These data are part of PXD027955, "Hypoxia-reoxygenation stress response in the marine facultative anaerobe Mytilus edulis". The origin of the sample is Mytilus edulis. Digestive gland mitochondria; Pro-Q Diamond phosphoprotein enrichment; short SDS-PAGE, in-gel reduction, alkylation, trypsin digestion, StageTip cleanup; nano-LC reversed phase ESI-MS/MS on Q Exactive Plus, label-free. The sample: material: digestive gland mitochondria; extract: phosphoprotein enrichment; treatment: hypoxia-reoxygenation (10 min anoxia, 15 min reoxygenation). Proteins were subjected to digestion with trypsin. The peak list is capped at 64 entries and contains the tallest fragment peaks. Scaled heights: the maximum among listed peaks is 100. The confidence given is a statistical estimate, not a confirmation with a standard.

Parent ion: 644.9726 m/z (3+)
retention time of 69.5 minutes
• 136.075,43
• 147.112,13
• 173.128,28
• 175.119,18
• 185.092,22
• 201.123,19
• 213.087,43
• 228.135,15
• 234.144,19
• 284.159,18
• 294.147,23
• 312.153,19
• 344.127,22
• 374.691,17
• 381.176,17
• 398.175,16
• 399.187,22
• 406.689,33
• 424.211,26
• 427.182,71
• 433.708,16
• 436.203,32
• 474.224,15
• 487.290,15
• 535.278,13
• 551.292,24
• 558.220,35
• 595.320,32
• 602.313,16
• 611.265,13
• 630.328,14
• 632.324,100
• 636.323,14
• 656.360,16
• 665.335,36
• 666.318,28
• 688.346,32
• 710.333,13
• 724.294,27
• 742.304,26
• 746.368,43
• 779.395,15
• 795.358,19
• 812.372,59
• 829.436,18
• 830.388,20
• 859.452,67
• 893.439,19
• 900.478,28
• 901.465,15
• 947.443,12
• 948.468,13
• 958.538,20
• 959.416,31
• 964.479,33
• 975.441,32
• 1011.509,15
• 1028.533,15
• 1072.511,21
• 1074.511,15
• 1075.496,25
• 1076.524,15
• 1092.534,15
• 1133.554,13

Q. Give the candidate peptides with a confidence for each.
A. MPDVDPSVQANLDKEM(+15.99)K, 99%

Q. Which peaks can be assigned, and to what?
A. y1 at 147.112; PSV internal at 284.159; y2 at 294.147; PDV internal at 312.153; b3 at 344.127; VDPS internal at 399.187; PDVD internal at 427.182; y8-NH3^2+ at 474.224; b5 at 558.220; y5-CH4SO at 602.313; PDVDPS internal at 611.265; y5 at 666.318; y12^2+ at 688.346; b7-H2O at 724.294; b7 at 742.304; y6 at 779.395; y7-CH4SO at 829.436; y7 at 893.439; y8-CH4SO at 900.478; y8-NH3 at 947.443; y8 at 964.479; y9-CH4SO at 1028.533; y9-H2O at 1074.511; y9-NH3 at 1075.496; y9 at 1092.534
Likely also present: VGHGSLNM(+15.99)YVLNPVSDSK, charge 3, m/z 644.99; its peaks: y2 at 234.144; y4 at 436.203; b6 at 551.292; y6 at 632.324; b7 at 665.335; y7 at 746.368; b8 at 812.372; y8 at 859.452